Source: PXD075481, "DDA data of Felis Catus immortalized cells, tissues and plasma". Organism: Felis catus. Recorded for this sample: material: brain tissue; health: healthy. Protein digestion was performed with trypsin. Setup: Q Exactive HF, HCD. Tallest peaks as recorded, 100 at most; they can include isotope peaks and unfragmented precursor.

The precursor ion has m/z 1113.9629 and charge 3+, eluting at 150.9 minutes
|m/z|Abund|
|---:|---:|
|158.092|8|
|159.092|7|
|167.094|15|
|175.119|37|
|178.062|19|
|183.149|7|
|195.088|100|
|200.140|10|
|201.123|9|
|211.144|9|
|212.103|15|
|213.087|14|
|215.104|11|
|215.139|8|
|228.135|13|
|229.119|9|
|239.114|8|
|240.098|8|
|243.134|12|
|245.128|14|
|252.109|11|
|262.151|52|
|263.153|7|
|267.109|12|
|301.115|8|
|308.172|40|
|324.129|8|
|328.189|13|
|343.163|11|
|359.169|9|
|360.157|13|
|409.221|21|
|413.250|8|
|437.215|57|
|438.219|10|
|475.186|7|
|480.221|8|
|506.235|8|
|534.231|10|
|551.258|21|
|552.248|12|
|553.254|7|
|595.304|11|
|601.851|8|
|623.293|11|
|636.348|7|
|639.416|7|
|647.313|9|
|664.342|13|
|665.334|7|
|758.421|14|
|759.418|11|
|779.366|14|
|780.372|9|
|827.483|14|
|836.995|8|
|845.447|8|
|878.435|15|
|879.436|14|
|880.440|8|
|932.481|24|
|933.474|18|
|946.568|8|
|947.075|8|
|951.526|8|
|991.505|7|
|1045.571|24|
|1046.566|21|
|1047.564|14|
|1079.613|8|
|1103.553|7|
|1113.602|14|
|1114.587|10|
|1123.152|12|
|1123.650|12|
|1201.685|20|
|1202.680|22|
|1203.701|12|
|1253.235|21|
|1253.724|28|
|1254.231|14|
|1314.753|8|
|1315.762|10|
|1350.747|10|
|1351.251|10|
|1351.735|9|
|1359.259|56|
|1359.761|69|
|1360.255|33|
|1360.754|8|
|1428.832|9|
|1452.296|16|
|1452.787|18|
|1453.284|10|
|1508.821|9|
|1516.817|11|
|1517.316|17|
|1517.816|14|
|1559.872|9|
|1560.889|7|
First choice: GHIEWPDFLSHESLLLLQQLRPQNSLLR
How sure: 0.90
Theoretical neutral mass: 3338.7888 Da | Explained intensity: 44% | Protein: KIAA1045 RING finger domain-containing protein (PHF24, A0ABI7XJB5) | Species: Felis catus | Precursor neutral mass: 3338.867 Da | Residues the ladder does not order: G1-H2, P6-D7, F8-L9, H11-E12, S13-R21, P22-L27
Annotated peaks: 158.092 (y1-NH3) | 159.092 (imm(W)) | 167.094 (a2) | 175.119 (y1) | 195.088 (b2) | 308.172 (b3) | 360.157 (internal PDF) | 409.221 (a4) | 437.215 (b4) | 438.219 (b4 13C) | 623.293 (b5) | 827.483 (y7) | 946.568 (y16 2+) | 947.075 (y16 2+ 13C) | 1079.613 (y18 2+) | 1123.152 (y19 2+) | 1123.650 (y19 2+ 13C) | 1253.235 (y21 2+) | 1350.747 (y23-NH3 2+) | 1351.251 (y23-NH3 2+ 13C) | 1359.259 (y23 2+) | 1359.761 (y23 2+ 13C) | 1360.255 (y23 2+ 13C2) | 1360.754 (y23 2+ 13C3) | 1452.296 (y24 2+) | 1452.787 (y24 2+ 13C) | 1453.284 (y24 2+ 13C2) | 1516.817 (y25 2+) | 1517.316 (y25 2+ 13C) | 1517.816 (y25 2+ 13C2)